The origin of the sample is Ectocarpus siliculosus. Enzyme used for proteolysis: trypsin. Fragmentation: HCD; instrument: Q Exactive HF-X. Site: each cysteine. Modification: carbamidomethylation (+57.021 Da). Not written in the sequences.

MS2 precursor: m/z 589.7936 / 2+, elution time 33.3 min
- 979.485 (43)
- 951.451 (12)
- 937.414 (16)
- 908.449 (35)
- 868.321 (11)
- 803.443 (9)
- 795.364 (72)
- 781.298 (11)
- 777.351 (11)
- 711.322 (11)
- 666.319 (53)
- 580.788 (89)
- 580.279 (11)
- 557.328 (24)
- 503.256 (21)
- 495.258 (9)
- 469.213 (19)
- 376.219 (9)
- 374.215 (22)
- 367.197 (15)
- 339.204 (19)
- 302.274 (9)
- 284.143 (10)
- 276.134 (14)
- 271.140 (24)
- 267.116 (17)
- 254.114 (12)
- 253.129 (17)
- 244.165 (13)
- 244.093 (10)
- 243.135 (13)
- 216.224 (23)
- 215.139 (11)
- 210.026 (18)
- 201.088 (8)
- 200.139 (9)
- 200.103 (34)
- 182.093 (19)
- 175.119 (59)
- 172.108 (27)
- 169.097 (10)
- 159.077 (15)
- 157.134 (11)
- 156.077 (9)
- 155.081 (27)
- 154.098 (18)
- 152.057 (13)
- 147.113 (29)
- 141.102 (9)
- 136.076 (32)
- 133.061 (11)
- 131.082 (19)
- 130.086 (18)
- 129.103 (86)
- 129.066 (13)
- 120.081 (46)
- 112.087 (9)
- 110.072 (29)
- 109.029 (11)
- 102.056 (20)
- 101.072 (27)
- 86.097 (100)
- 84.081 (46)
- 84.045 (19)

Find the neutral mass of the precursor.
With 1.00728 as the proton mass, (m/z − 1.00728) × 2 = 1177.573 Da.

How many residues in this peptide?
The peptide has 10 residues.

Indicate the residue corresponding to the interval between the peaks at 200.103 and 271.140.
Delta = 71.037; match: alanine (A) (residue mass 71.037).

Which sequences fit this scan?
  QAALEYEAQR	0.99

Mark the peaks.
84.05: immonium E-H2O
86.10: immonium L/I
101.07: a1
102.06: immonium E
112.09: immonium R-NH3
136.08: immonium Y
172.11: a2
175.12: y1
182.09: b2-H2O
200.10: b2
201.09: internal-EA
215.14: internal-LE-CO
243.14: internal-LE
253.13: b3-H2O
254.11: b3-NH3
271.14: b3
367.20: b4-NH3
374.22: y3
495.26: b5-H2O
503.26: y4
580.79: precursor-H2O++
666.32: y5
777.35: y6-H2O
795.36: y6
908.45: y7
979.49: y8

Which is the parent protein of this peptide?
enoyl-CoA hydratase (Esi_0194_0050, D7FPP1), residues 283 to 292.